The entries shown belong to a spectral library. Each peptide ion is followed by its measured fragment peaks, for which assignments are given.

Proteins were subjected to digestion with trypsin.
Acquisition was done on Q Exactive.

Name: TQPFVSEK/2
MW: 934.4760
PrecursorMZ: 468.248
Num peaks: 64
101.07 13 Q immonium
102.06 11 E immonium
110.07 4
112.09 3
115.09 4
119.08 100
120.08 15 F immonium
129.07 3
129.10 52 y1-H2O+
130.09 28 y1-NH3+
136.08 35
140.07 3
147.11 35 y1+
157.13 35
159.08 4
169.10 3
173.13 4
175.12 15
178.05 6
181.10 8
183.11 3
183.15 10
185.09 6
185.13 5
187.14 9
195.08 27
197.13 3
207.11 3
209.09 3
212.10 8 b2-H2O+
215.14 9
216.10 5
217.08 3
217.13 30
219.15 3
230.11 31 b2+
230.15 2
240.13 8
243.13 2
244.17 3
245.13 56
257.16 2
258.15 11 y2-H2O+
288.20 3
309.15 2 b3-H2O+
334.17 2
344.20 14 int PFV
345.18 2 y3-H2O+
362.20 9
363.19 33 y3+
404.23 5
413.22 2
432.23 2
462.26 19 y4+
475.26 3
492.25 3
529.84 3
562.29 16
609.32 5 y5+
630.31 10
658.36 3
706.38 45 y6+
749.39 7
968.62 4
Confidence: very high, 99%

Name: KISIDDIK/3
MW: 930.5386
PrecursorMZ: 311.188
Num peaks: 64
101.11 9 a1+
120.08 33
124.02 5
129.10 100 y1-H2O+
130.09 57 y1-NH3+
132.08 2
141.10 4
146.13 3
147.11 81 y1+
153.10 8
155.12 4
158.09 2
159.11 2
166.09 3
170.06 7
171.11 27
173.13 12 int IS-CO
175.12 5
183.11 3 int IS-H2O
185.06 9
192.11 2
197.17 23
201.12 26 int IS
203.07 4 int DD-CO
207.66 1
214.19 7 a2+
224.18 12 b2-H2O+
225.16 14 b2-NH3+
229.12 2 int ID
231.06 8 int DD
233.17 3
239.10 2
242.19 35 b2+
246.18 2
248.16 2
260.20 51 y2+
262.12 7
264.17 2
266.19 1
276.17 7
280.13 3
281.20 5
283.21 4
285.23 4
293.20 7
294.18 6
298.14 3
301.22 9 a3+
317.18 5
328.24 9
329.22 22 b3+
344.15 1 int IDD
346.25 17
360.22 1
375.23 11 y3+
379.27 11
396.30 14
414.31 6 a4+
436.23 4
442.30 4 b4+
472.24 5 y4-H2O+
474.27 2
490.25 19 y4+
507.30 4
Confidence: very high, 99%